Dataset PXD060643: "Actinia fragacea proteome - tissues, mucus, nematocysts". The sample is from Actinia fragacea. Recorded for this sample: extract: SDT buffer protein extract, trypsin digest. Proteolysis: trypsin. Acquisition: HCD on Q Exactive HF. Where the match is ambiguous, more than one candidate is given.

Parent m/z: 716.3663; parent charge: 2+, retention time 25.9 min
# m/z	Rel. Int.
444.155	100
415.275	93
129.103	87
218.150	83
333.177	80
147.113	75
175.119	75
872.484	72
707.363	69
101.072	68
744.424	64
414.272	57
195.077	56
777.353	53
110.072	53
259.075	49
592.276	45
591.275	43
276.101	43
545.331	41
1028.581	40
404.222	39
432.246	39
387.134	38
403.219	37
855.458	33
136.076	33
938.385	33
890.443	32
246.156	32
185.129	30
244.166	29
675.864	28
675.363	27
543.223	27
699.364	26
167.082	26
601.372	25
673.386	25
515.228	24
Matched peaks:
  147.113 y1
  218.150 y2
  333.177 y3
  432.246 y4
  545.331 y5
  673.386 y6
  744.424 y7
  872.484 y8
  1028.581 y10
  276.101 b2
  129.103 y1-H2O
  855.458 y8-NH3
  259.075 b2-NH3
  387.134 b3-NH3
  444.155 b4-NH3
  543.223 b5-NH3
  101.072 a1
  707.363 precursor-H2O^2
Peptide candidates:
- QM(+15.99)QGVQAQLVDAK (very strong)
Formula: C59H102N18O21S
Matched intensity: 54%